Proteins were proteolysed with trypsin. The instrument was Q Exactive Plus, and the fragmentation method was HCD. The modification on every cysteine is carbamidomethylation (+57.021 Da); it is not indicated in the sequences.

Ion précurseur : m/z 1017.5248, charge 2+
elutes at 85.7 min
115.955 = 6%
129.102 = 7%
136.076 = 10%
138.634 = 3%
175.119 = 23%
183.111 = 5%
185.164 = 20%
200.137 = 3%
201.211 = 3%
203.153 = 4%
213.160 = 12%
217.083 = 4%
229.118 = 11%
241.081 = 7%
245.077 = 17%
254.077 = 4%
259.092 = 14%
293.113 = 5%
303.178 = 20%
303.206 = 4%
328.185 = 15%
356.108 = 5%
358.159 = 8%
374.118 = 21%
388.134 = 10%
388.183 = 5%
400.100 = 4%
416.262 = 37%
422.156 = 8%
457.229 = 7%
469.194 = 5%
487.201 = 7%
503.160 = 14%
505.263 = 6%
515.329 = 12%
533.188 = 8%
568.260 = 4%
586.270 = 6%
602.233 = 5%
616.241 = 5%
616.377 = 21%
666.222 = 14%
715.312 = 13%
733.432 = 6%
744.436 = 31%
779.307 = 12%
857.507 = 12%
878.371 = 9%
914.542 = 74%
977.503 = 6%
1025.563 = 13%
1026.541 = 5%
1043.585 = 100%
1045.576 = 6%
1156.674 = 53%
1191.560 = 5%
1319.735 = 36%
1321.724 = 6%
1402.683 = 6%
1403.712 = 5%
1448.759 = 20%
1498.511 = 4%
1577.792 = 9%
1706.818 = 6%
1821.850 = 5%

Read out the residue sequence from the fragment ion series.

For precursor m/z 1017.5248 and charge 2+: neutral mass 2033.035 Da.

The y series is read from the C-terminus and starts from water plus a proton (19.018):
y1 175.119: +156.101 = R
y2 303.178: +128.059 = Q
y3 416.262: +113.084 = L/I
y4 515.329: +99.067 = V
y5 616.377: +101.048 = T
y6 744.436: +128.059 = Q
y8 914.542: +170.106 = a gap that may be A + V, or G + L/I (this step gives no order)
y9 1043.585: +129.043 = E
y10 1156.674: +113.089 = L/I
y11 1319.735: +163.061 = Y
y12 1448.759: +129.024 = E
Step from the final y ion to the whole peptide (MH+): 585.28 = a gap, not read here

b series, read from the N-terminus, starting from a proton (1.007):
b2 213.160: +212.153 = a gap that may be L/I + V (this step gives no order)
b3 328.185: +115.025 = D
b4 457.229: +129.044 = E
b5 586.270: +129.041 = E
b6 715.312: +129.042 = E
b7 878.371: +163.059 = Y

Sequence with mass gaps: (212.153 Da)DEEEYLE(170.106 Da)QTVLQR. Leu and Ile weigh the same, so both are written L.

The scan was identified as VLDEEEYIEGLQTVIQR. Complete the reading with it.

VL weighs 212.152, for the gap of 212.153.
GL weighs 170.106, for the gap of 170.106.
Its calculated mass is 2033.032 Da, and the precursor gives 2033.035.

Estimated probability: 0.99
Fragment matches: 136.076 = imm. Y, 175.119 = y1, 185.164 = a2, 213.160 = b2, 217.083 = int. DE-CO, 229.118 = int. LD, 241.081 = int. EE-H2O, 245.077 = int. DE, 259.092 = int. EE, 293.113 = int. EY, 303.178 = y2, 328.185 = b3, 356.108 = int. DEE-H2O, 358.159 = int. LDE, 374.118 = int. DEE, 388.134 = int. EEE, 416.262 = y3, 422.156 = int. EEY, 457.229 = b4, 487.201 = int. LDEE, 503.160 = int. DEEE, 515.329 = y4, 568.260 = b5-H2O, 586.270 = b5, 616.377 = y5, 715.312 = b6, 744.436 = y6, 878.371 = b7, 914.542 = y8, 1025.563 = y9-H2O, 1043.585 = y9, 1156.674 = y10, 1319.735 = y11, 1448.759 = y12